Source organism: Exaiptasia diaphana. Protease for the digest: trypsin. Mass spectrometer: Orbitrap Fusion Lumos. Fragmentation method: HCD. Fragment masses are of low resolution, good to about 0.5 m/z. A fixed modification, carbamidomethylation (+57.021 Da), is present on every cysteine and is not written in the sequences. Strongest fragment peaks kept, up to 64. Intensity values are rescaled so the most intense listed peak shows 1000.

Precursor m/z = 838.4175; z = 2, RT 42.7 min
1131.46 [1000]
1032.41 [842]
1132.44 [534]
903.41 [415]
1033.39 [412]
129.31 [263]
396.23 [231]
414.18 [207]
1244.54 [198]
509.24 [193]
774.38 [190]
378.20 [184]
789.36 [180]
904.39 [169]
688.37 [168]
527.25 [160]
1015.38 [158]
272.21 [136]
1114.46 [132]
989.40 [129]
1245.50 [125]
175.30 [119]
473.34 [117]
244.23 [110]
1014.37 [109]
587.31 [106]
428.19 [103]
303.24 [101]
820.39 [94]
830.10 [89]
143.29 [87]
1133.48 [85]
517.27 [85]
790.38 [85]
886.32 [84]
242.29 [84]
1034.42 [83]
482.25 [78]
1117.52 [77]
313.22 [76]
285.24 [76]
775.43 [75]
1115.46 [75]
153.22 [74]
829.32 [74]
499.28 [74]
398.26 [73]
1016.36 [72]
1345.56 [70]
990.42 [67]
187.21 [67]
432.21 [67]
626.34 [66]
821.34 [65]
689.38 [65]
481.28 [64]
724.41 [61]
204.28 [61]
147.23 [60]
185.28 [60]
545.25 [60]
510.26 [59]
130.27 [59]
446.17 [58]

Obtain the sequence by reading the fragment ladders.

Precursor at m/z 838.4175 and 2+, hence neutral mass 1674.820 Da.

With water plus a proton (19.018) as the starting point, the y ladder from the C-terminus reads:
y1 175.30: +156.28 = R
y2 303.24: +127.94 = K/Q
y4 473.34: +170.10 = possibly A + V, or G + L/I (order not shown)
y5 587.31: +113.97 = N
y6 688.37: +101.06 = T
y7 789.36: +100.99 = T
y8 903.41: +114.05 = N
y9 1032.41: +129.00 = E
y10 1131.46: +99.05 = V
y11 1244.54: +113.08 = L/I
Whole peptide (MH+) minus the last y ion: 431.29 = an unread stretch

Beginning at a proton (1.007), read the b ions from the N-terminus:
b ion 187.21: +186.20 = possibly W, or A + D, or E + G, or S + V (order not shown)
b ion 244.23: +57.02 = G
b ion 432.21: +187.98 = possibly G + M, or S + T (order not shown)
b ion 545.25: +113.04 = L/I

From these steps alone: [186.20 Da]G[187.98 Da]LVENTTN[170.10 Da](K/Q)R. Mass does not tell L from I, so L stands for either.

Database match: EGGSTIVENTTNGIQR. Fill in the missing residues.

Gap 186.20 -> EG (186.064)
Gap 187.98 -> ST (188.080)
Gap 170.10 -> GI (170.106)
Whole peptide: calculated 1674.817 Da, measured 1674.820.

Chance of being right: 0.99
Fragment ions: 1131.46: y10 | 1032.41: y9 | 1132.44: y10 13C | 903.41: y8 | 1033.39: y9 13C | 414.18: b5-H2O | 1244.54: y11 | 774.38: y15^2 | 789.36: y7 | 904.39: y8 13C | 688.37: y6 | 527.25: b6-H2O | 1015.38: y9-NH3 | 1114.46: y10-NH3 | 1245.50: y11 13C | 175.30: y1 | 473.34: y4 | 244.23: b3 | 1014.37: y9-H2O | 587.31: y5 | 303.24: y2 | 517.27: a6 | 790.38: y7 13C | 886.32: y8-NH3 | 313.22: b4-H2O | 285.24: y2-H2O | 1115.46: y10-NH3 13C | 829.32: precursor-H2O^2 | 398.26: y3-H2O | 1016.36: y9-NH3 13C | 187.21: b2 | 432.21: b5 | 626.34: b7-H2O | 689.38: y6 13C | 545.25: b6